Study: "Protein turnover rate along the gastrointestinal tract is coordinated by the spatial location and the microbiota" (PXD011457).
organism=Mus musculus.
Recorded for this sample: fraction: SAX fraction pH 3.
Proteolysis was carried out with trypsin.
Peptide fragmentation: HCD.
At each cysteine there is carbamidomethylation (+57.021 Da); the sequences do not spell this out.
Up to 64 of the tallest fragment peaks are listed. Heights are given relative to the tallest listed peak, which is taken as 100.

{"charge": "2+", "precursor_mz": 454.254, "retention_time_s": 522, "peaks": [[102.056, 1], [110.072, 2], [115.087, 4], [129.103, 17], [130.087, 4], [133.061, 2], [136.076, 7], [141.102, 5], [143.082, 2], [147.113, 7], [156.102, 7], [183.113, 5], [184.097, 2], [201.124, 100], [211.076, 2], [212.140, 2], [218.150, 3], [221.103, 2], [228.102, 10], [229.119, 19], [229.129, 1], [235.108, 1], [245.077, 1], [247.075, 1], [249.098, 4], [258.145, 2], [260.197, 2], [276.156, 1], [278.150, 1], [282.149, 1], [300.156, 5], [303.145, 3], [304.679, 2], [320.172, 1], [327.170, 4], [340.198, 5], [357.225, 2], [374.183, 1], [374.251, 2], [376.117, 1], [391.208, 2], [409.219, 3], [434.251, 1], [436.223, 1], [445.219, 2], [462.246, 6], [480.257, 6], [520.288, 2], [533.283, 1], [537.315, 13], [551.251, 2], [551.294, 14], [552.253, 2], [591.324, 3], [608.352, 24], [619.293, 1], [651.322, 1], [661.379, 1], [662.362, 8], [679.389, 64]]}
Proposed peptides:
1. DIAAYRAK [very strong]
Modifications: none; Theoretical neutral mass: 906.4923 Da; Intensity explained: 76%; Bonds covered: 6 of 7; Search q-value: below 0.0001; Precursor neutral mass: 906.493 Da; Residues whose order the peaks leave open: D1-I2
Ion assignments: {"internal-AA-CO": 115.087, "y1-H2O+": 129.103, "y1-NH3+": 130.087, "Imm-Y": 136.076, "internal-AA": 143.082, "y1+": 147.113, "a2+": 201.124, "y2+": 218.150, "b2+": 229.119, "internal-AY": 235.108, "b3-H2O+": 282.149, "b3+": 300.156, "y5++": 304.679, "internal-YR": 320.172, "y6++": 340.198, "y3-NH3+": 357.225, "y3+": 374.251, "internal-AYR": 391.208, "internal-AAYR": 462.246, "y4-NH3+": 520.288, "y4+": 537.315, "y5-NH3+": 591.324, "y5+": 608.352, "y6-NH3+": 662.362, "y6+": 679.389}